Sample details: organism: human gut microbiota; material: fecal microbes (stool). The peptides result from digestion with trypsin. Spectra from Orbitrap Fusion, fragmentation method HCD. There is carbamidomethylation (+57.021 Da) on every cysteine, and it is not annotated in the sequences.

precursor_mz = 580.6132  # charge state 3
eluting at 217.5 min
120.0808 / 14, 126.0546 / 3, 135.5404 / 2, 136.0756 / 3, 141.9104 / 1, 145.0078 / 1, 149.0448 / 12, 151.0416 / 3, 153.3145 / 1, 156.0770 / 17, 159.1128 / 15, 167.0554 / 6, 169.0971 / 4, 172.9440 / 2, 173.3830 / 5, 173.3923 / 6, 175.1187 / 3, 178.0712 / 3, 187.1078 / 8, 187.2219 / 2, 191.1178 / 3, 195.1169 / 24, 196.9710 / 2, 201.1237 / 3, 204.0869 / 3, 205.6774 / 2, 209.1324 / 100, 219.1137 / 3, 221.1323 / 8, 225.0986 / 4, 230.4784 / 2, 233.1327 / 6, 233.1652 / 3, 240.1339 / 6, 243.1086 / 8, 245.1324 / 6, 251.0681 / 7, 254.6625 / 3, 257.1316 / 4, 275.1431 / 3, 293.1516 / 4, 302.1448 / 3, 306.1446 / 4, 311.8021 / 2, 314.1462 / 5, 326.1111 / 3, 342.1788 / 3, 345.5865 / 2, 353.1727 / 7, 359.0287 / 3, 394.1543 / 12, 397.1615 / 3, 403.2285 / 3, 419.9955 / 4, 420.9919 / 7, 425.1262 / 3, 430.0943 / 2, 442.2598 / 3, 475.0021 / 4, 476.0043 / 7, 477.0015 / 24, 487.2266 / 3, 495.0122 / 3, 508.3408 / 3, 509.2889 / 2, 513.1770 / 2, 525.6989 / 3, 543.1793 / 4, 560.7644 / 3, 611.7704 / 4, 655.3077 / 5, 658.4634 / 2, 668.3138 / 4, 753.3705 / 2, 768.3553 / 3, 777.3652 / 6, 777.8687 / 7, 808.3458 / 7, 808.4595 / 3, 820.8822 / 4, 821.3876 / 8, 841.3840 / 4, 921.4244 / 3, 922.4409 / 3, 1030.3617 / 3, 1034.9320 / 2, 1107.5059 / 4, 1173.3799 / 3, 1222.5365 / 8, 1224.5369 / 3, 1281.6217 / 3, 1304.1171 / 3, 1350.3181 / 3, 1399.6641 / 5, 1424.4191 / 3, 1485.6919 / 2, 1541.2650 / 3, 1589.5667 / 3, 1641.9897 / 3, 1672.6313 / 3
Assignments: y1 = 156.0770, y2 = 243.1086, y3 = 314.1462, y7 = 808.3458, y8 = 921.4244, y9 = 1107.5059, y10 = 1222.5365, y10²⁺ = 611.7704, y11²⁺ = 668.3138, y13²⁺ = 777.3652, y14²⁺ = 820.8822, b2 = 187.1078, y2-H2O = 225.0986, y13-H2O²⁺ = 768.3553, b2-H2O = 169.0971, b3-H2O = 240.1339, a2 = 159.1128, internal SAF = 306.1446, F immonium = 120.0808, y13²⁺ M+1 = 777.8687, y14²⁺ M+1 = 821.3876
Interpretation: VSAFIDWIEETIASH with a sodium ion in place of a proton (+21.982 Da) (unlocalised)
Certainty: 90%